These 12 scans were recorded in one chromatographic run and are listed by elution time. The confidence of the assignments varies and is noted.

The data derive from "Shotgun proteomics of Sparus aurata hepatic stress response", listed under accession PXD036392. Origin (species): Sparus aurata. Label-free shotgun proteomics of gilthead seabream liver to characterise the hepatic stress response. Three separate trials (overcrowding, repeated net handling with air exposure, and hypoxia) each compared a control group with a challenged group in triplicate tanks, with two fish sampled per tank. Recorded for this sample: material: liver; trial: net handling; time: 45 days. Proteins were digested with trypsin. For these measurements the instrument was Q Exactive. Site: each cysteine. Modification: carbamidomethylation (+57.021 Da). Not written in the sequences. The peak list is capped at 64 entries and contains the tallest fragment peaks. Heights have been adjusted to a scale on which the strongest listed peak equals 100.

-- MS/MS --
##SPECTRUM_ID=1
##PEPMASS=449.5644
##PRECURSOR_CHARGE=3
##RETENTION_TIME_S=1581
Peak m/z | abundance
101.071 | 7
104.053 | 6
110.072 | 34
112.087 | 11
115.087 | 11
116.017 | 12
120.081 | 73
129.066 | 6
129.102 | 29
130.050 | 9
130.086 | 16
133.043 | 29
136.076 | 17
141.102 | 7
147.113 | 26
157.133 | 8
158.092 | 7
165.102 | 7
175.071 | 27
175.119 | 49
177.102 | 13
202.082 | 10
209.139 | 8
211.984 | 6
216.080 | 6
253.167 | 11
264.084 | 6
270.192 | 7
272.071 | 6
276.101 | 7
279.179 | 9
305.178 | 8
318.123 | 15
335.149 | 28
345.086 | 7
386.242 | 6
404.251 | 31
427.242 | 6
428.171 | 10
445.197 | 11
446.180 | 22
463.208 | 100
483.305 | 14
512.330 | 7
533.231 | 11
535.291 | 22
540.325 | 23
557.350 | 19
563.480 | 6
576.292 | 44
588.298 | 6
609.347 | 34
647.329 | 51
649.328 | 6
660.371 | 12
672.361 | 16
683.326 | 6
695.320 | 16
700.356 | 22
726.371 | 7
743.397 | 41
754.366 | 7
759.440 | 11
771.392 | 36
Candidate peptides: {"IRVNGCAIQCR": 0.99}
Molecular formula: C53H95N21O16S2 | Mass error: +0.5 ppm | Matched intensity: 50% | Precursor neutral mass: 1345.671 Da
Annotated peaks: 175.119 (y1), 335.149 (y2), 463.208 (y3), 576.292 (y4), 647.329 (y5), 270.192 (b2), 483.305 (b4), 540.325 (b5), 700.356 (b6), 771.392 (b7), 158.092 (y1-NH3), 318.123 (y2-NH3), 445.197 (y3-H2O), 446.180 (y3-NH3), 253.167 (b2-NH3), 683.326 (b6-NH3), 754.366 (b7-NH3), 512.330 (a5), 672.361 (a6), 743.397 (a7), 427.242 (int(RVNG)), 101.071 (imm Q), 112.087 (imm R-NH3), 133.043 (imm C(cam))

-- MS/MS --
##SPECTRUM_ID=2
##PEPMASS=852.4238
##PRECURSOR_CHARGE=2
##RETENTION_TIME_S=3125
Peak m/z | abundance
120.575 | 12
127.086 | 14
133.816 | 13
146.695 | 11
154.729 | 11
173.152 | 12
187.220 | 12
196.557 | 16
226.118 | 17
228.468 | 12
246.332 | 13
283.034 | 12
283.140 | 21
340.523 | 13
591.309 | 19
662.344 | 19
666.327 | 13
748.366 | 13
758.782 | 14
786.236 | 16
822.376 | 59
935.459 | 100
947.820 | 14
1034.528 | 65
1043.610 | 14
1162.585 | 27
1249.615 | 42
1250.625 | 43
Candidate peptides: {"TAGPQSQVLCASTVER": 0.90}
Molecular formula: C69H118N22O26S | Mass error: +1.3 ppm | Matched intensity: 64% | Precursor neutral mass: 1702.833 Da
Annotated peaks: 591.309 (y5), 662.344 (y6), 822.376 (y7), 935.459 (y8), 1034.528 (y9), 1162.585 (y10), 1249.615 (y11), 226.118 (int(PQ)), 283.140 (int(GPQ)), 1250.625 (y11 13C)

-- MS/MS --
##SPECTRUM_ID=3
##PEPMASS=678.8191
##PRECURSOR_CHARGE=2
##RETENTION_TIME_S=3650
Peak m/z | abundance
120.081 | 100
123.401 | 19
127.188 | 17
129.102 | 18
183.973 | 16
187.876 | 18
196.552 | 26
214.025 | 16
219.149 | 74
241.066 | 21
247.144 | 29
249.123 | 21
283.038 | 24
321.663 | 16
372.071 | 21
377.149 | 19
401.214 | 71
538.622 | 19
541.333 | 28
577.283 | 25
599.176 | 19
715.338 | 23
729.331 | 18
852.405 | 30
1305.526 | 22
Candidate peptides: {"VFEEFQTAEEK": 0.90}
Molecular formula: C61H89N13O22 | Mass error: -0.6 ppm | Matched intensity: 39% | Precursor neutral mass: 1355.624 Da
Annotated peaks: 577.283 (y5), 852.405 (y7), 247.144 (b2), 129.102 (y1-H2O), 219.149 (a2), 120.081 (imm F)

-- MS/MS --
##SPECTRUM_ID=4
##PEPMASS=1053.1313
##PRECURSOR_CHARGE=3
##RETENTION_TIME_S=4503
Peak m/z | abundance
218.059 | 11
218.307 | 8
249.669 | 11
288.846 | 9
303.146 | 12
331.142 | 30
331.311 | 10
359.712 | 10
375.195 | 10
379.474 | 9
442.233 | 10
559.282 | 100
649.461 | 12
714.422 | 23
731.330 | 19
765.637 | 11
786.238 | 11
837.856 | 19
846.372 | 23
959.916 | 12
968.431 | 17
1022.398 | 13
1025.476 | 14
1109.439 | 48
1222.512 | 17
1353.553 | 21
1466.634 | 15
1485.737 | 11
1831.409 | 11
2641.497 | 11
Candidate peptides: {"CGLANPHTTHCLGSGQIMISCMGDPSGNGK": 0.90}
Molecular formula: C126H205N41O44S5 | Mass error: +1.7 ppm | Matched intensity: 68% | Precursor neutral mass: 3156.372 Da
Annotated peaks: 375.195 (y4), 559.282 (y6), 731.330 (y8), 1022.398 (y10), 1109.439 (y11), 1222.512 (y12), 1353.553 (y13), 1466.634 (y14), 218.059 (b2), 331.142 (b3), 846.372 (b16++), 968.431 (b18++), 837.856 (b16-NH3++), 959.916 (b18-NH3++), 303.146 (a3)

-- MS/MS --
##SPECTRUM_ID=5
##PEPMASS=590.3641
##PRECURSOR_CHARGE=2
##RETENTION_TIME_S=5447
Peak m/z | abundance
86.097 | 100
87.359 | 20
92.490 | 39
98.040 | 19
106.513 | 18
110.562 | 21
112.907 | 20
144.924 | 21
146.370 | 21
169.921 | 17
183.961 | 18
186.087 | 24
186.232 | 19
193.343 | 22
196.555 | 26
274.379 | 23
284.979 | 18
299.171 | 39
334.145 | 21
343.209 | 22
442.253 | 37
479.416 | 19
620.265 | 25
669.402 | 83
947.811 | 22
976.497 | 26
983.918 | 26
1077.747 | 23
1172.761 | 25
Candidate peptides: {"IANIVPLNGLR": 0.60}
Precursor neutral mass: 1178.714 Da
Annotated peaks: 669.402 (y6), 299.171 (b3), 86.097 (imm L/I)

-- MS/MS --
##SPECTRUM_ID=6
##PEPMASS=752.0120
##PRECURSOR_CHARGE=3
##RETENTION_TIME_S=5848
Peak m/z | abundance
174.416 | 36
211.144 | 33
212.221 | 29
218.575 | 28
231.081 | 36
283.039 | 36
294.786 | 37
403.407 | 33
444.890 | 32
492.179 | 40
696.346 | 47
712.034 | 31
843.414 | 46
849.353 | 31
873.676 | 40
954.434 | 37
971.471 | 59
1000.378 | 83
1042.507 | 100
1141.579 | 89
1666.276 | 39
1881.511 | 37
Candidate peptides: {"CHETTNQEIVAQFNYPFR": 0.90}
Molecular formula: C99H144N28O31S | Mass error: -5.8 ppm | Matched intensity: 47% | Precursor neutral mass: 2253.014 Da
Annotated peaks: 696.346 (y5), 843.414 (y6), 971.471 (y7), 1042.507 (y8), 1141.579 (y9), 1000.378 (b8), 492.179 (b8-NH3++)

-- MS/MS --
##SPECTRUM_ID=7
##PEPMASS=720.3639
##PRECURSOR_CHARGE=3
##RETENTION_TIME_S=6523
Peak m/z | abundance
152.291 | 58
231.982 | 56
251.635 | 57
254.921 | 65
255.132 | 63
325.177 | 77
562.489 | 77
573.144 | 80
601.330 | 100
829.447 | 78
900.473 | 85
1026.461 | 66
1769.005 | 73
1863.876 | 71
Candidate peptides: {"FRFTPPPGVSEDDLDLTPR": 0.60}
Precursor neutral mass: 2158.070 Da
Annotated peaks: 601.330 (y5), 829.447 (y7), 325.177 (b5++), 900.473 (b8)

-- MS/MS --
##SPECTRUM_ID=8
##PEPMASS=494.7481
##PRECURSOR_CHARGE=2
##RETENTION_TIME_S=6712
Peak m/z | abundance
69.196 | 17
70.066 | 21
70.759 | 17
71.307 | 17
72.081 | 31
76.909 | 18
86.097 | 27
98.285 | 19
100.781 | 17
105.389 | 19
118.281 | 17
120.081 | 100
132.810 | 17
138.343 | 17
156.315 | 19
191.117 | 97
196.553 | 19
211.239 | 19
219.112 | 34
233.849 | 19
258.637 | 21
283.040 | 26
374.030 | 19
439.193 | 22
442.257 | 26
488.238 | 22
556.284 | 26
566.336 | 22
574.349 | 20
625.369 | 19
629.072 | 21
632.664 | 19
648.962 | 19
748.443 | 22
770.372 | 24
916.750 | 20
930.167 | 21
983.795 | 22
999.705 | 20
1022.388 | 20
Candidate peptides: {"AFVDFFSR": 0.90}
Molecular formula: C48H65N11O12 | Mass error: +0.2 ppm | Matched intensity: 31% | Precursor neutral mass: 987.482 Da
Annotated peaks: 556.284 (y4), 770.372 (y6), 219.112 (b2), 191.117 (a2), 72.081 (imm V), 120.081 (imm F)

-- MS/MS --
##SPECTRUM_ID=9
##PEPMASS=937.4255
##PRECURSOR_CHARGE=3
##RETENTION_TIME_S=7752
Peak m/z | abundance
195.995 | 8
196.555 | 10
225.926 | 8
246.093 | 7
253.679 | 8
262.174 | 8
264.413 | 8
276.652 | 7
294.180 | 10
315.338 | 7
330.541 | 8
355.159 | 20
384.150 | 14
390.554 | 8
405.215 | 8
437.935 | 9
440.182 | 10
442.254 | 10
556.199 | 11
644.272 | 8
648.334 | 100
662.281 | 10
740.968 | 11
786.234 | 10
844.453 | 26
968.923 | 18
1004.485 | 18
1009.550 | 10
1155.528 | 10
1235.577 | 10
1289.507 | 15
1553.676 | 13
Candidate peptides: {"SSEMNILVPGNDGDFTECPVPEQFK": 0.90}
Molecular formula: C121H184N30O43S2 | Mass error: -1.0 ppm | Matched intensity: 58% | Precursor neutral mass: 2809.255 Da
Annotated peaks: 294.180 (y2), 648.334 (y5), 844.453 (y7), 1004.485 (y8), 1553.676 (y13), 968.923 (y17++), 662.281 (b6), 405.215 (y3-NH3), 644.272 (b6-H2O), 355.159 (int(PEQ)), 384.150 (int(PGND)), 556.199 (int(PGNDGD))

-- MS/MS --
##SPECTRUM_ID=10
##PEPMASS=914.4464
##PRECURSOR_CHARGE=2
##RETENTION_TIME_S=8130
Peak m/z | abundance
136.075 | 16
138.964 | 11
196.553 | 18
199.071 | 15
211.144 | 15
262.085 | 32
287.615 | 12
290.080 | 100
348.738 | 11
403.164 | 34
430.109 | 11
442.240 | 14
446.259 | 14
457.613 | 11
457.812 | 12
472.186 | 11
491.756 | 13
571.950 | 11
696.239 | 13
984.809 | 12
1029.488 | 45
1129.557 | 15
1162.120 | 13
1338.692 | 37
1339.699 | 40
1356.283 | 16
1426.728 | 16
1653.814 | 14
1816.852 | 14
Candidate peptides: {"CEISPLVSYFGEGLEK": 0.90}
Molecular formula: C82H126N18O27S | Mass error: +1.2 ppm | Matched intensity: 58% | Precursor neutral mass: 1826.878 Da
Annotated peaks: 446.259 (y4), 1029.488 (y9), 1338.692 (y12), 290.080 (b2), 403.164 (b3), 472.186 (b4-H2O), 262.085 (a2), 211.144 (int(PL)), 136.075 (imm Y), 1339.699 (y12 13C)

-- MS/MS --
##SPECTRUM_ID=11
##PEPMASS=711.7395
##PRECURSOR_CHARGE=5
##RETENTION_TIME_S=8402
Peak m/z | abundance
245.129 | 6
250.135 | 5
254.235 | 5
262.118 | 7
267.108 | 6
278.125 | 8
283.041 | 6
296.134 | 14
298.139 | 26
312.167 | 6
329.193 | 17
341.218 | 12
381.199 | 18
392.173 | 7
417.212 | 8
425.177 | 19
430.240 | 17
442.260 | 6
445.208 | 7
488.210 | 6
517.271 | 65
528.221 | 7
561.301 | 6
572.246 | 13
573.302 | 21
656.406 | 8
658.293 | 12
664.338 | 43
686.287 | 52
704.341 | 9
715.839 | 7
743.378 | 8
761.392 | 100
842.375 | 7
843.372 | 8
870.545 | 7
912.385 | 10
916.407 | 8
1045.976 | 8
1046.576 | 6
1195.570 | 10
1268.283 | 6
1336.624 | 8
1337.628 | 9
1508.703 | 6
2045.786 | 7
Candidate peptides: {"SAHEFNPENFLDEKGEFVKPEAFMPFSTGPR": 0.90}
Molecular formula: C162H232N40O49S | Mass error: -0.0 ppm | Matched intensity: 77% | Precursor neutral mass: 3553.661 Da
Annotated peaks: 329.193 (y3), 430.240 (y4), 517.271 (y5), 664.338 (y6), 761.392 (y7), 381.199 (y7++), 1336.624 (y12), 296.134 (b3), 425.177 (b4), 572.246 (b5), 686.287 (b6), 392.173 (b7++), 912.385 (b8), 1045.976 (b18++), 312.167 (y3-NH3), 250.135 (y5-H2O++), 743.378 (y7-H2O), 278.125 (b3-H2O), 658.293 (a6), 245.129 (int(PF)), 262.118 (int(FN)), 267.108 (int(HE)), 298.139 (int(PEA)), 445.208 (int(PEAF)), 488.210 (int(EFNP)), 528.221 (int(HEFN)), 1337.628 (y12 13C)

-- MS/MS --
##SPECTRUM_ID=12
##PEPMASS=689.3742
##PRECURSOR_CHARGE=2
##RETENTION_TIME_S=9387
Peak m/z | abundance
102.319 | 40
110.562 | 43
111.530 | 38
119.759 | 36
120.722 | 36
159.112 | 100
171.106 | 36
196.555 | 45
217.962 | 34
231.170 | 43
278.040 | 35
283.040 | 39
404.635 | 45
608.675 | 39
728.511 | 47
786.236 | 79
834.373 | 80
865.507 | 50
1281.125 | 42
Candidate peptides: {"VSAFQDWILSVL": 0.60}
Precursor neutral mass: 1376.734 Da
Annotated peaks: 231.170 (y2), 834.373 (b7), 159.112 (a2)